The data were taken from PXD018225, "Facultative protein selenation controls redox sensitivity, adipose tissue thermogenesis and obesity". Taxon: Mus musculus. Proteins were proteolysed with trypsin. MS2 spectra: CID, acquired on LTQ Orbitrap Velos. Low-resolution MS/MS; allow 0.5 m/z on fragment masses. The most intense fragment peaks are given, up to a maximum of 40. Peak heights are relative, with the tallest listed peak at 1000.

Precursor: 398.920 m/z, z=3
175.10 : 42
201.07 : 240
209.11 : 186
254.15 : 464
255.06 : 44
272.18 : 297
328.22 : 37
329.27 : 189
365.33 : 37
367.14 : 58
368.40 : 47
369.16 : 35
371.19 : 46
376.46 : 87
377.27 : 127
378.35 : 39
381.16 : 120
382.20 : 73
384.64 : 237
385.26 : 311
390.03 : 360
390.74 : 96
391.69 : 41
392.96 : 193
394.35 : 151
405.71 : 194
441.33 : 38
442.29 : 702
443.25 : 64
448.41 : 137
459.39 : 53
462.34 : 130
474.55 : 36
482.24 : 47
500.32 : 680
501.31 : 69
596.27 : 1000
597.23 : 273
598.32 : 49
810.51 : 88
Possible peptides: {"[+229.1629]-NRRPGLPR": "99%"}
Modified residues: a TMT 6/10/11-plex tag on the N-terminus
Calculated mass: 1193.7308 Da
Matched intensity: 48%
Bonds covered: 5 of 7
Measured neutral mass: 1193.738 Da
Fragment ions:
  175.10 y1
  254.15 y2-H2O
  272.18 y2
  377.27 b4++
  385.26 y3
  392.96 p-H2O+++
  405.71 b5++
  442.29 y4
  443.25 y4 M+1
  462.34 b6++
  482.24 b2-H2O
  500.32 b2
  501.31 b2 M+1
  810.51 b5